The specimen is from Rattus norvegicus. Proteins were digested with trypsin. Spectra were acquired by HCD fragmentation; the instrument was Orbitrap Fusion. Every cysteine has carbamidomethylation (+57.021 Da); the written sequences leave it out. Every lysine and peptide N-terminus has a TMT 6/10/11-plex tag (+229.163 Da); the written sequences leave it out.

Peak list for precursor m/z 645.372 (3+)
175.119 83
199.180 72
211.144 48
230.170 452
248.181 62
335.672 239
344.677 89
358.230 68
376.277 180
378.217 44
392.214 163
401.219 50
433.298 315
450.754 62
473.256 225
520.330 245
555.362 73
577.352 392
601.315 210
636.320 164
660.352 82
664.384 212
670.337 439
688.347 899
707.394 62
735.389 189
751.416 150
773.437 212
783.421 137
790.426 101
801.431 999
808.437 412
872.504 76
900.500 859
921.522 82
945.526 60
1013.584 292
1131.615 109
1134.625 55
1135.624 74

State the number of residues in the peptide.
15 residues in total.

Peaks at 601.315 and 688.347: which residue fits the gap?
With a residue mass of 87.032, serine (S) matches the gap of 87.032.

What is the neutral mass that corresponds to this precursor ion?
1933.094 Da, where the mass equals 3 times (m/z − 1.00728).

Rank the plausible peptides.
QDQSIVLLGSSGSGK
P(correct): 99%
Alternatives: nothing close

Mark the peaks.
801.431 -> b5, 688.347 -> b4, 900.500 -> b6, 230.170 -> tag ion, 670.337 -> b4-H2O, 808.437 -> y7, 577.352 -> y4, 433.298 -> y2, 1013.584 -> b7, 520.330 -> y3, 473.256 -> b2, 773.437 -> a5, 664.384 -> y5, 601.315 -> b3, 376.277 -> y1, 751.416 -> y6, 783.421 -> b5-H2O, 790.426 -> y7-H2O, 660.352 -> a4, 921.522 -> y8, 872.504 -> a6, 358.230 -> b1